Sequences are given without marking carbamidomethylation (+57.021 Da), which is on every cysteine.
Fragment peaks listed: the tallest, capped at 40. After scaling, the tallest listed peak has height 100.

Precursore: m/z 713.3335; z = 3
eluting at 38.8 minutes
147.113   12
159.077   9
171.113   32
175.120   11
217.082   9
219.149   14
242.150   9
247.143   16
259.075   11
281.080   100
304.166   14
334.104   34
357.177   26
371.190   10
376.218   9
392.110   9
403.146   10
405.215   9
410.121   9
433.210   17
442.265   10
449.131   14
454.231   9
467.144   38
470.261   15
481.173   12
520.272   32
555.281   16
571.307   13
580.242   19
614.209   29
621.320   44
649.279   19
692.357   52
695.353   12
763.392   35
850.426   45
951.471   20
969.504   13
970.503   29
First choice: AVADLTGGGSDDQTSAATGSTQK (99%)
Chemical formula: C84H140N26O39; Calculated monoisotopic mass: 2136.9771 Da; Share of listed intensity explained: 43%; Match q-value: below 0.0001; From protein: Uncharacterized protein (Esi_0281_0046, D8LK79); Organism: Ectocarpus siliculosus; Order not fixed by the main ion series: A1-V2, G7-Q13, G19-S20, T21-Q22
Fragment annotation: 147.113 -> y1+, 159.077 -> TG internal, 171.113 -> b2+, 242.150 -> b3+, 357.177 -> b4+, 376.218 -> y3+, 442.265 -> a5+, 470.261 -> b5+, 520.272 -> y5+, 571.307 -> b6+, 621.320 -> y6+, 692.357 -> y7+, 763.392 -> y8+, 850.426 -> y9+, 951.471 -> y10+

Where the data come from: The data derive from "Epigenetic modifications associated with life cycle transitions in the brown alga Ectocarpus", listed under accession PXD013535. Source organism: Ectocarpus siliculosus. Conditions of this sample: strain: Ec32; material: histones from isolated nuclei; extract: acid-extracted histones, SDS-PAGE gel band, protease digest. Digested with trypsin. Peptides were fragmented with HCD and the spectra were recorded on Q Exactive HF-X.